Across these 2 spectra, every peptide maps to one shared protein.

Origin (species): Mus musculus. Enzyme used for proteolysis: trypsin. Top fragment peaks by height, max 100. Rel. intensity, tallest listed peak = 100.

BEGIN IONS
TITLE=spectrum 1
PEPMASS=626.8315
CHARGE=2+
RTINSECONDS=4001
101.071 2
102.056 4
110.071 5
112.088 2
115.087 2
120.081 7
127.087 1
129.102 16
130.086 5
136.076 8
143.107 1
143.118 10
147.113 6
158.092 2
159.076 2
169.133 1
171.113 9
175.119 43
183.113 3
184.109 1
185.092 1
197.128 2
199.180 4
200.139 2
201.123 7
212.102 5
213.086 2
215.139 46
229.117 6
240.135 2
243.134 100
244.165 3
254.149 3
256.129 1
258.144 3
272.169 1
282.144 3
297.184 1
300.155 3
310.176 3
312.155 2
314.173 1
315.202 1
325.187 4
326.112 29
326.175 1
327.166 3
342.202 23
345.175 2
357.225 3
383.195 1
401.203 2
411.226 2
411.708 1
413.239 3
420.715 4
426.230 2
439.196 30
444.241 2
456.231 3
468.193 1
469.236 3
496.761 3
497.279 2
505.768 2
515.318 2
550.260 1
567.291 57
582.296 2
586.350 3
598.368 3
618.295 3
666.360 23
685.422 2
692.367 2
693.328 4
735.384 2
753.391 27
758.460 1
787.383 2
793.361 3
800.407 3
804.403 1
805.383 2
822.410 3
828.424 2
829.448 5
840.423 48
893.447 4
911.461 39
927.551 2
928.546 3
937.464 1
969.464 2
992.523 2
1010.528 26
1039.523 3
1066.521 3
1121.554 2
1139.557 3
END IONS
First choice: IEVASSVKLC[+47.9847]R
Estimated probability: 0.90
Ion assignments: b2 at 243.134, y4 at 567.291, y7 at 840.423, a2 at 215.139, y1 at 175.119, y8 at 911.461, y3 at 439.196, y2 at 326.112, y6 at 753.391, y9 at 1010.528, b3 at 342.202, y5 at 666.360, int VA-CO at 143.118, int VA at 171.113, int EV-CO at 201.123, int EV at 229.117, y7++ at 420.715, y8-H2O at 893.447, immonium E at 102.056, int VAS at 258.144, y8++ at 456.231, b4 at 413.239, int EVA at 300.155, y9-H2O++ at 496.761, y7-H2O at 822.410, int EVA-H2O at 282.144, int VAS-H2O at 240.135, b9 at 927.551, y6-H2O at 735.384, int VASS at 345.175, y9-H2O at 992.523, int AS at 159.076, y9++ at 505.768, immonium R-NH3 at 112.088, y1-NH3 at 158.092, y10-H2O at 1121.554, y4-NH3 at 550.260, y7-H2O++ at 411.708, int SVK at 315.202

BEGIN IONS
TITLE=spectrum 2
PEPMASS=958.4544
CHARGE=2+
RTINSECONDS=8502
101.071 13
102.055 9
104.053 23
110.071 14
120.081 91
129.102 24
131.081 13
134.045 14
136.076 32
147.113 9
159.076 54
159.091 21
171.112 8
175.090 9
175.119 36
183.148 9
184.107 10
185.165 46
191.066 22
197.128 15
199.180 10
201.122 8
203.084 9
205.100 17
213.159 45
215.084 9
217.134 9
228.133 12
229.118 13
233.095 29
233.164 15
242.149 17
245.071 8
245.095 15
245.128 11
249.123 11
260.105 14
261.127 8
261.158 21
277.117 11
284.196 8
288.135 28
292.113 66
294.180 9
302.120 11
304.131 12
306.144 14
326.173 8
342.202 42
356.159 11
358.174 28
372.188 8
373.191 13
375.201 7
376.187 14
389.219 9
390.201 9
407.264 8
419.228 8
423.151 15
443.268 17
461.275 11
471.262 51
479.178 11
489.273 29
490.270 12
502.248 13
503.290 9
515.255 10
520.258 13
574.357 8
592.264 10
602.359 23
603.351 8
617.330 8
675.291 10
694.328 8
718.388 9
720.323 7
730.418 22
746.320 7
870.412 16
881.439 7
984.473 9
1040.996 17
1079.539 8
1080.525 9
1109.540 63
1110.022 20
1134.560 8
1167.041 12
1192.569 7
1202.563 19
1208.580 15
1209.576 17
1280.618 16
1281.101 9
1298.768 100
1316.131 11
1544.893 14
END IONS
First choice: IVEFLQSFDEITAMTGD
Estimated probability: 0.99
Ion assignments: immonium F at 120.081, y3 at 292.113, b4-H2O at 471.262, a2 at 185.165, b2 at 213.159, b3 at 342.202, b4 at 489.273, int VEF-H2O at 358.174, immonium M at 104.053, b5 at 602.359, b6 at 730.418, y2 at 191.066, b10 13C at 1209.576, b10 at 1208.580, y4 at 423.151, int VEF at 376.187, y1 at 134.045, immonium Q at 101.071, int TAM at 304.131, int SFDE at 479.178, a4 at 461.275, int EFL at 390.201, int FLQ at 389.219, immonium E at 102.055, a5 at 574.357, b9 at 1079.539

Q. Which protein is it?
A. Sarcoplasmic/endoplasmic reticulum calcium ATPase 2 (Atp2a2, O55143).

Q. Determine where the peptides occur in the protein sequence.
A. IEVASSVKLCR (604-614), IVEFLQSFDEITAMTGD (686-702).

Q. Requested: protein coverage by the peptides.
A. Coverage: 28 of 1044 residues, 3%.